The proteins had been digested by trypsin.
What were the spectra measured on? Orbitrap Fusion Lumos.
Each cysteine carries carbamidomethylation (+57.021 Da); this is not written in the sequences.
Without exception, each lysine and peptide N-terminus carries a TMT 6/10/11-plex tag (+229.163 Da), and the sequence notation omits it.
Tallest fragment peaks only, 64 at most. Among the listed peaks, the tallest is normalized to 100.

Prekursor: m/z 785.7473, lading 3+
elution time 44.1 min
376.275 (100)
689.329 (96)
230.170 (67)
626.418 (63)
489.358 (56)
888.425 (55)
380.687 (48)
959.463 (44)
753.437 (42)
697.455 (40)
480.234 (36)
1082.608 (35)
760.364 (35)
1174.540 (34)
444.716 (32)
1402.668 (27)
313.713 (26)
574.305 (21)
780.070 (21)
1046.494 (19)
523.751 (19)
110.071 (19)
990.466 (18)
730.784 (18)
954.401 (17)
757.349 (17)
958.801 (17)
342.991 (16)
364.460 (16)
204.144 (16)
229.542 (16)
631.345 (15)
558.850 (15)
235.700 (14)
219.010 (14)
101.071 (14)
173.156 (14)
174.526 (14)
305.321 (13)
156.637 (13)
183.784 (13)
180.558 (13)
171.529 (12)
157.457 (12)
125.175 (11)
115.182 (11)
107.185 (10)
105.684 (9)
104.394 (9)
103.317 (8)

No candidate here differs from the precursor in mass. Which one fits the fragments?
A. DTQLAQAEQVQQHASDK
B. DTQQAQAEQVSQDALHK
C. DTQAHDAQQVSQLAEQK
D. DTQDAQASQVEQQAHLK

(D)
The counts of b and y ions that match are 3 for A, 6 for B, 3 for C and 14 for D.

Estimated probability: 99%
Interpreted peaks: imm Q (101.071) | imm H (110.071) | tag ion (230.170) | y3++ (313.713) | y1+ (376.275) | y2+ (489.358) | b3+ (574.305) | y3+ (626.418) | b4+ (689.329) | y4+ (697.455) | b5+ (760.364) | precursor-NH3+++ (780.070) | b6+ (888.425) | b7+ (959.463) | b8+ (1046.494) | y7+ (1082.608) | b9+ (1174.540) | b11+ (1402.668)